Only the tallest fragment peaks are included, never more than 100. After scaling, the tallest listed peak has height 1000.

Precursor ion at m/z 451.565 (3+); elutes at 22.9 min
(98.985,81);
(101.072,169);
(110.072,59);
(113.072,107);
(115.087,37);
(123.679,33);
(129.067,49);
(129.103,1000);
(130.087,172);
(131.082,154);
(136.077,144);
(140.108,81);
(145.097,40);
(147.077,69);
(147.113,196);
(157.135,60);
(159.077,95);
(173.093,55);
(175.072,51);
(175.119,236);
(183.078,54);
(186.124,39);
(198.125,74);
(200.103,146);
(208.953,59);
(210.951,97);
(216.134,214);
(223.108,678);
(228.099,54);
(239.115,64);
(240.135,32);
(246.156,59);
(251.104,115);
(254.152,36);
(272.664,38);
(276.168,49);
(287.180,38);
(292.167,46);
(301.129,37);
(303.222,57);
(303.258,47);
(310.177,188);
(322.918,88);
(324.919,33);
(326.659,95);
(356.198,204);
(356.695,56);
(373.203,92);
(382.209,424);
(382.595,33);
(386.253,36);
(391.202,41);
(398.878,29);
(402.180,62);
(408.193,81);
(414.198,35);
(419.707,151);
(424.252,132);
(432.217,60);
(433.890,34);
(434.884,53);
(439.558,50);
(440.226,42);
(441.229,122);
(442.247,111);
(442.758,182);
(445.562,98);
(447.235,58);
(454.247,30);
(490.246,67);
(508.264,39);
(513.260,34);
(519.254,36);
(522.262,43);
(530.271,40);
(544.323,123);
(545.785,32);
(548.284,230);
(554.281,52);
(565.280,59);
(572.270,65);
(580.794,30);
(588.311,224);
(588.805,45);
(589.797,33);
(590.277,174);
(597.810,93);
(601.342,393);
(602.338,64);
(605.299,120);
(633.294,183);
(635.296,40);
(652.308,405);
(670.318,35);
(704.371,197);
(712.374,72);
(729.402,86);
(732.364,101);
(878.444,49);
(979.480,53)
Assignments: y1 +K = 147.113, y2 +Y = 310.177, y3 +H = 447.235, y4 +T = 548.284, y6 2+ +SK = 382.209, y7 +D = 878.444, y8 +T = 979.480, y8 2+ = 490.246, y10 2+ +SK = 597.810, y10 3+ = 398.878, b2 +GT = 159.077, b6 = 590.277, b10 2+ = 522.262, y1-H2O = 129.103, y1-NH3 = 130.087, y2-H2O = 292.167, y2-NH3 2+ = 147.077, y4-H2O = 530.271, y6-H2O 2+ = 373.203, y9-NH3 2+ = 545.785, y10-H2O 2+ = 588.805, b3-H2O = 228.099, b4-H2O = 356.198, b6-H2O = 572.270, b10-H2O 2+ = 513.260, a2 = 131.082, p-H2O 3+ = 445.562, int THY = 402.180, immonium H = 110.072, immonium Y = 136.077
Interpretation: GTSKTDSKTHYK
Chance of being right: 99%
Runners-up: none
Modified residues: none
Chemical formula: C57H93N17O21
Bond coverage: 8 of 11
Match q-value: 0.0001
Protein: Serine/arginine-rich splicing factor 10 (SRSF10, O75494)
Location: 207-218
Precursor neutral mass: 1351.673 Da

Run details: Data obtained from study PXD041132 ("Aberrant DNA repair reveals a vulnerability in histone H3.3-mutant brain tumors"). The biological material was derived from Homo sapiens. The sample: strain: U2OS; material: cells (histone gel bands from total extract). The digestion used trypsin. Run on Q Exactive HF, fragmented with HCD.